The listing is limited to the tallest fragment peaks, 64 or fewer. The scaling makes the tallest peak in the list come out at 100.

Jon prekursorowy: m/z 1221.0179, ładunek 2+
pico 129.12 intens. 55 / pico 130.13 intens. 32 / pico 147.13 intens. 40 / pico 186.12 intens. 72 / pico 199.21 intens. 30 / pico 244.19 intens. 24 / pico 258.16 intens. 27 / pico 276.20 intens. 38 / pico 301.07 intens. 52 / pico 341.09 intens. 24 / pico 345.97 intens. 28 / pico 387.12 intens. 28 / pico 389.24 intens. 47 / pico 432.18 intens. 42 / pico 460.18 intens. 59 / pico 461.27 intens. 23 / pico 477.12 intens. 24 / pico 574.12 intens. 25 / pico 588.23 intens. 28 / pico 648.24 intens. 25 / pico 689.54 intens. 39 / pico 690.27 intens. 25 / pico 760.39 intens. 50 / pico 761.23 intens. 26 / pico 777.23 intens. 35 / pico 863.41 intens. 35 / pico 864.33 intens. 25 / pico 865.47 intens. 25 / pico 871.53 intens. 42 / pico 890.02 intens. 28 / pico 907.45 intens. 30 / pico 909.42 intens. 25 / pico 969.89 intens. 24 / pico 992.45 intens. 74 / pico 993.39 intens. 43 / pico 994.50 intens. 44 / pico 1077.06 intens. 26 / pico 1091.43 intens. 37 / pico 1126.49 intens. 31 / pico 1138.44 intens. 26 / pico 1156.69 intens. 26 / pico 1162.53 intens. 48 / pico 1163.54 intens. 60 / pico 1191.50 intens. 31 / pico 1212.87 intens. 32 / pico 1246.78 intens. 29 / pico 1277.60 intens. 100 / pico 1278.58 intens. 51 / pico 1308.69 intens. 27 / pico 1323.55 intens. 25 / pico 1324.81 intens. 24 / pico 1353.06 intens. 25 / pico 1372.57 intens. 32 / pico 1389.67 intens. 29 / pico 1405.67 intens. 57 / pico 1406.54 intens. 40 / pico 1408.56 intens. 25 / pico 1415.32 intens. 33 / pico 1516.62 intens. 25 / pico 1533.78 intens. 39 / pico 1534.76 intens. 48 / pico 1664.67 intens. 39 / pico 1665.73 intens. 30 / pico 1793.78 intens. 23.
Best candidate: NADMSEEMQQDAVECATQALEK, probability 0.99
PTMs: none
Chemical formula: C96H157N27O41S3
Monoisotopic mass: 2440.0192 Da
Error: +0.8 ppm
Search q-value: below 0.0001
Source protein: Dynein light chain (dynll1.S, Q6NTS8)
Residues: 10-31
Neutral mass: 2440.021 Da
Annotated peaks:
pico 129.12 intens. 55 = y1-H2O / pico 130.13 intens. 32 = unassigned / pico 147.13 intens. 40 = y1 / pico 186.12 intens. 72 = b2 / pico 199.21 intens. 30 = unassigned / pico 244.19 intens. 24 = unassigned / pico 258.16 intens. 27 = y2-H2O / pico 276.20 intens. 38 = y2 / pico 301.07 intens. 52 = b3 / pico 341.09 intens. 24 = unassigned / pico 345.97 intens. 28 = unassigned / pico 387.12 intens. 28 = unassigned / pico 389.24 intens. 47 = y3 / pico 432.18 intens. 42 = b4 / pico 460.18 intens. 59 = y4 / pico 461.27 intens. 23 = y4 isotope / pico 477.12 intens. 24 = unassigned / pico 574.12 intens. 25 = unassigned / pico 588.23 intens. 28 = y5 / pico 648.24 intens. 25 = b6 / pico 689.54 intens. 39 = y6 / pico 690.27 intens. 25 = unassigned / pico 760.39 intens. 50 = y7 / pico 761.23 intens. 26 = y7 isotope / pico 777.23 intens. 35 = b7 / pico 863.41 intens. 35 = y8 / pico 864.33 intens. 25 = y8 isotope / pico 865.47 intens. 25 = unassigned / pico 871.53 intens. 42 = unassigned / pico 890.02 intens. 28 = unassigned / pico 907.45 intens. 30 = unassigned / pico 909.42 intens. 25 = unassigned / pico 969.89 intens. 24 = unassigned / pico 992.45 intens. 74 = y9 / pico 993.39 intens. 43 = y9 isotope / pico 994.50 intens. 44 = unassigned / pico 1077.06 intens. 26 = unassigned / pico 1091.43 intens. 37 = y10 / pico 1126.49 intens. 31 = unassigned / pico 1138.44 intens. 26 = unassigned / pico 1156.69 intens. 26 = unassigned / pico 1162.53 intens. 48 = y11 / pico 1163.54 intens. 60 = unassigned / pico 1191.50 intens. 31 = unassigned / pico 1212.87 intens. 32 = unassigned / pico 1246.78 intens. 29 = unassigned / pico 1277.60 intens. 100 = y12 / pico 1278.58 intens. 51 = y12 isotope / pico 1308.69 intens. 27 = unassigned / pico 1323.55 intens. 25 = unassigned / pico 1324.81 intens. 24 = unassigned / pico 1353.06 intens. 25 = unassigned / pico 1372.57 intens. 32 = unassigned / pico 1389.67 intens. 29 = unassigned / pico 1405.67 intens. 57 = y13 / pico 1406.54 intens. 40 = y13 isotope / pico 1408.56 intens. 25 = unassigned / pico 1415.32 intens. 33 = unassigned / pico 1516.62 intens. 25 = y14-NH3 / pico 1533.78 intens. 39 = y14 / pico 1534.76 intens. 48 = unassigned / pico 1664.67 intens. 39 = y15 / pico 1665.73 intens. 30 = y15 isotope / pico 1793.78 intens. 23 = y16.

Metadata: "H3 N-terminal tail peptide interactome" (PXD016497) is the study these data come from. The biological material was derived from Xenopus laevis. Recorded for this sample: material: egg extract; extract: biotinylated H3.3 N-terminal tail peptide pull-down, streptavidin beads. The enzyme used for digestion was trypsin. MS/MS on Orbitrap Fusion, fragmentation by HCD. Fragments were measured at unit resolution, so match them within 0.5 m/z.